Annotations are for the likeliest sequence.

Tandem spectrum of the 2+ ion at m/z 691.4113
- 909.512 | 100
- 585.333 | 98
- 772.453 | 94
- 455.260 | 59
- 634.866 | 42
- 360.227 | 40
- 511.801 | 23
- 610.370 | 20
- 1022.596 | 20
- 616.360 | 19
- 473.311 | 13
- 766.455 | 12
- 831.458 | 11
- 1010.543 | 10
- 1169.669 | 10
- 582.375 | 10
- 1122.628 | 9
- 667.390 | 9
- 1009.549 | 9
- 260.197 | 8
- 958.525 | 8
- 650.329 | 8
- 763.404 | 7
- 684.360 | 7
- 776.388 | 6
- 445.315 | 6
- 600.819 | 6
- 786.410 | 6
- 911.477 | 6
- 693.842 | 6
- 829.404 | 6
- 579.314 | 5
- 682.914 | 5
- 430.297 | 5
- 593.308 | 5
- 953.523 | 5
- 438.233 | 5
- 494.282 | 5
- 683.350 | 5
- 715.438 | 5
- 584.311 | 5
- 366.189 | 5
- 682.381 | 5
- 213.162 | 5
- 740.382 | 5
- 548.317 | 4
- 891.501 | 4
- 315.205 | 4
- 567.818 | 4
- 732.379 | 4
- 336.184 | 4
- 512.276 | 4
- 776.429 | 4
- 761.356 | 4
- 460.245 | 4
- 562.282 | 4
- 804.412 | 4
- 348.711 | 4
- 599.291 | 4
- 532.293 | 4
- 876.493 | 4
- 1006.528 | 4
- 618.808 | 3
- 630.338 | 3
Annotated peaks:
m/z 260.197: y(2) +LK
m/z 430.297: y(4) +GI
m/z 616.360: y(6) +GE
m/z 715.438: y(7) +V
m/z 772.453: y(8) +G
m/z 909.512: y(9) +H
m/z 455.260: y(9)^2
m/z 1022.596: y(10) +I
m/z 511.801: y(10)^2
m/z 1169.669: y(11) +F
m/z 585.333: y(11)^2
m/z 634.866: y(12)^2 +V
m/z 213.162: b(2) +IV
m/z 360.227: b(3) +F
m/z 473.311: b(4) +I
m/z 610.370: b(5) +H
m/z 667.390: b(6) +G
m/z 766.455: b(7) +V
m/z 1009.549: b(10) +GEG
m/z 1122.628: b(11) +I
m/z 891.501: y(9)-H2O
m/z 445.315: a(4)
m/z 582.375: a(5)
Top hit: IVFIHGVGEGILK
Match confidence: confident
Molecular formula: C66H108N16O16 | Calculated monoisotopic mass: 1380.8129 Da | Bond coverage: 10 of 12 | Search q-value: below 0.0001 | Order not fixed by the main ion series: G8-E9, L12-K13

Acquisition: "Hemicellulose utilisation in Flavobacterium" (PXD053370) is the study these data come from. The sample under study is from Flavobacterium sp. F52. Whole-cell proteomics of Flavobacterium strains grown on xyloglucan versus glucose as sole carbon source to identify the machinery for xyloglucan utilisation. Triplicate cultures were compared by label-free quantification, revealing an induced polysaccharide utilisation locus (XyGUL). Sample conditions: strain: DSM2064 (UW101); material: whole cells; medium: minimal A medium with xyloglucan. Proteolysis: trypsin. The mass spectrometer used for acquisition was Orbitrap Fusion.